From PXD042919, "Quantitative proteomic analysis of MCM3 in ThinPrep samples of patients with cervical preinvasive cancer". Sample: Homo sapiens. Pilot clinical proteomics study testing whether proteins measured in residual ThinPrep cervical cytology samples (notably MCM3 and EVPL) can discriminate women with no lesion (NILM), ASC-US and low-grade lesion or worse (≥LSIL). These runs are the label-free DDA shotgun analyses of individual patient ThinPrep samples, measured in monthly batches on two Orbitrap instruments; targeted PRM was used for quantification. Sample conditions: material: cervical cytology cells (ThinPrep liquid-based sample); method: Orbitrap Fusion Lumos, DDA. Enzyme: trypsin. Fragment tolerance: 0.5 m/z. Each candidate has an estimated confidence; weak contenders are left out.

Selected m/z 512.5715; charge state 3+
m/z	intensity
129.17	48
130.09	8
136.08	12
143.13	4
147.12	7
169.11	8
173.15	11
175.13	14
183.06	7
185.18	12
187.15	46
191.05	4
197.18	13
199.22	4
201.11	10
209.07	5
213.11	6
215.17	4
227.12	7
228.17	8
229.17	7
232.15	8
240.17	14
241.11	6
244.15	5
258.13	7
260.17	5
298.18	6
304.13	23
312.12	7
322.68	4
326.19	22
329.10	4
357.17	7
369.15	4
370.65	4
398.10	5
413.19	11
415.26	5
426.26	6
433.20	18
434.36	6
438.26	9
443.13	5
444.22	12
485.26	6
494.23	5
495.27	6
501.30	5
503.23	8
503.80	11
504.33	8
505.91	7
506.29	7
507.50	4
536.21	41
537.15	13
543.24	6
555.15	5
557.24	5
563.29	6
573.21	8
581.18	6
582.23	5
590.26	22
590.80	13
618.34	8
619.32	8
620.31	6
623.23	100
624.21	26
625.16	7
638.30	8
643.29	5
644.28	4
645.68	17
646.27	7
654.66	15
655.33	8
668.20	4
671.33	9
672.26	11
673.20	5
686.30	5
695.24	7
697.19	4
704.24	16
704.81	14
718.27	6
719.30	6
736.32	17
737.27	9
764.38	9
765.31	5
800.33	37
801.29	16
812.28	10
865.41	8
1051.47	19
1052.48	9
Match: GAVEKGEELSCEER (prob. 0.99)
Chemical formula: C61H102N18O26S
Calculated monoisotopic mass: 1534.6933 Da
Precursor mass error: -0.4 ppm
Share of listed intensity explained: 47%
Backbone bonds with an ion: 11 of 13
Measured neutral mass: 1534.693 Da
Order not shown by the fragments: G1-A2, G6-E7
Fragment annotation: y1 at 175.13, y2 at 304.13, y3 at 433.20, y4 at 536.21, y5 at 623.23, y6 at 736.32, y7 at 865.41, y9 at 1051.47, y10²⁺ at 590.26, y11²⁺ at 654.66, y12²⁺ at 704.24, b2 at 129.17, b3 at 228.17, b4 at 357.17, b5 at 485.26, b7 at 671.33, b8 at 800.33, y6-H2O at 718.27, y6-NH3 at 719.30, b13-H2O²⁺ at 672.26, y3 iso1 at 434.36, y4 iso1 at 537.15, y5 iso1 at 624.21, y6 iso1 at 737.27, b8 iso1 at 801.29, y9 iso1 at 1052.48